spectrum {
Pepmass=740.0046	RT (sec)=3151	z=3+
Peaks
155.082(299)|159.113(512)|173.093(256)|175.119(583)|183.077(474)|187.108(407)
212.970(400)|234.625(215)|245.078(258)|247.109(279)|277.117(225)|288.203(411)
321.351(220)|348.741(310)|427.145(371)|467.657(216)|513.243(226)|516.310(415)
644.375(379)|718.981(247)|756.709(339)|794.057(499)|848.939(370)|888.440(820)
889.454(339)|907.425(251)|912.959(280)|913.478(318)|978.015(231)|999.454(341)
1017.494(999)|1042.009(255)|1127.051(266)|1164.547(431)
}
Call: SVTQM(+15.99)VM(+15.99)GSTFEDEQEVIR
ID confidence: very likely, 90%
Modifications: oxidation on M5 and oxidation on M7
Theoretical neutral mass: 2216.9929 Da
Share of listed intensity explained: 49%
Backbone bonds with an ion: 8 of 18
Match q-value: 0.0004
Neutral mass: 2216.992 Da
Interpreted peaks: a2 = 159.11 | y1 = 175.12 | b2 = 187.11 | ED internal = 245.08 | M(+15.99)V internal = 247.11 | FE internal = 277.12 | y2 = 288.20 | y4 = 516.31 | y5 = 644.38 | y7 = 888.44 | y8-H2O = 999.45 | y8 = 1017.49 | y9 = 1164.55

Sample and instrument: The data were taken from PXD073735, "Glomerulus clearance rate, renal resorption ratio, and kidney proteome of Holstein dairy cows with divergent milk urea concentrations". Organism of origin: Bos taurus. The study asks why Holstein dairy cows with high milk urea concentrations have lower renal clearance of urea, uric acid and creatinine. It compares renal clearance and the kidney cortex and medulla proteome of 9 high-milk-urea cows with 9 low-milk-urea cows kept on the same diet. Peptides were produced with trypsin as the protease. Mass spectrometer: Q Exactive HF.